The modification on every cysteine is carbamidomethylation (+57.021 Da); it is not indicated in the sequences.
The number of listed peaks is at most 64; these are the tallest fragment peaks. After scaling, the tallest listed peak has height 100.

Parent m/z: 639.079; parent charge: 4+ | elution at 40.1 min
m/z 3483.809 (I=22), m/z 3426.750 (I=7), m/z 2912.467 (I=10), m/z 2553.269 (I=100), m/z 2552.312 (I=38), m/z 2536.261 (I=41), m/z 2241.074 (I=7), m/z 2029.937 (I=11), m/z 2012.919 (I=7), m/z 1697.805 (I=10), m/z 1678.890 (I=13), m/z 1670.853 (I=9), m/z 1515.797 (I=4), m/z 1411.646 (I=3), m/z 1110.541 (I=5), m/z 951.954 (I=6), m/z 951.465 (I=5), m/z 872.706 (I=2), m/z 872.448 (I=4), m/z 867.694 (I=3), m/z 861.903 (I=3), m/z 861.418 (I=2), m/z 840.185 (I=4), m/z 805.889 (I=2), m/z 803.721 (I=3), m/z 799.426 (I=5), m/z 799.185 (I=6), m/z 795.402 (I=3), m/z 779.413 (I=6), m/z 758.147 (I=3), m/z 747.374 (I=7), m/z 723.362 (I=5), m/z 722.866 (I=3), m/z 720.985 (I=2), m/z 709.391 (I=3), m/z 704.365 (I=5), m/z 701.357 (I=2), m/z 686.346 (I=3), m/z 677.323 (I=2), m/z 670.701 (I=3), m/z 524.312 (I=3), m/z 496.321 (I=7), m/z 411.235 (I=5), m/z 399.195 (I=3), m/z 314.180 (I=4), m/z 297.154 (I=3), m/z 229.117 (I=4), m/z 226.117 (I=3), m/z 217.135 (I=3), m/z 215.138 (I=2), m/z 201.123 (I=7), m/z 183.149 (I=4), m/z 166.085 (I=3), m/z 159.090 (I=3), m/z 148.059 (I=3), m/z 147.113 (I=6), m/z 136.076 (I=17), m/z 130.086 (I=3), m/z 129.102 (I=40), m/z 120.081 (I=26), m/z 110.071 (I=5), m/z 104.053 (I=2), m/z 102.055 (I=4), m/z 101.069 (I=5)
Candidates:
- KANPIQGFSAKWDYDKNEWKK [secure, 99%]
PTMs: none | Chemical formula: C118H173N31O33 | Share of listed intensity explained: 54% | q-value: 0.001 | Source protein: Cytochrome c oxidase subunit 4 isoform 1, mitochondrial (Cox4i1, P19783) | Protein positions: 149-169 | Protein's organism: Mus musculus | Order not fixed by the main ion series: K1-N3, A10-K11, W12-D13, Y14-D15, N17-K20
Labelled peaks:
| m/z | ion |
|---|---|
| 2553.269 | precursor |
| 129.102 | y1-H2O |
| 120.081 | immonium F |
| 136.076 | immonium Y |
| 2029.937 | y16 |
| 1697.805 | y13 |
| 2012.919 | y16-NH3 |
| 496.321 | a5 |
| 747.374 | y18+++ |
| 147.113 | y1 |
| 411.235 | b4 |
| 704.365 | y5 |
| 951.465 | y15++ |
| 101.069 | immonium Q |
| 1110.541 | y8 |
| 102.055 | immonium E |
| 314.180 | b3 |
| 130.086 | y1-NH3 |
| 297.154 | b3-NH3 |
| 686.346 | y5-H2O |
| 1411.646 | y10 |
| 524.312 | b5 |
| 795.402 | b14-NH3++ |
| 159.090 | immonium W |
| 709.391 | b7 |
| 805.889 | y12++ |
| 677.323 | y16+++ |
| 861.418 | b15++ |

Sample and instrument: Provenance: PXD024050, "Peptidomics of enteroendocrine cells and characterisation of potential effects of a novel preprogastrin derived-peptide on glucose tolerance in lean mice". The sample originates from Mus musculus. Peptidomics of mouse enteroendocrine cells (FACS-purified NeuroD1/YFP-positive cells), gastrointestinal tissue and primary intestinal culture supernatants to identify novel gut-derived peptides. Designs include regional comparison along the gut, basal versus forskolin/IBMX/glucose-stimulated secretion, and lean versus high fat diet-fed mice. Selected candidate peptides were then tested in vivo for effects on glucose tolerance. Digestion: none; peptides measured without protease treatment. Instrument used: Q Exactive.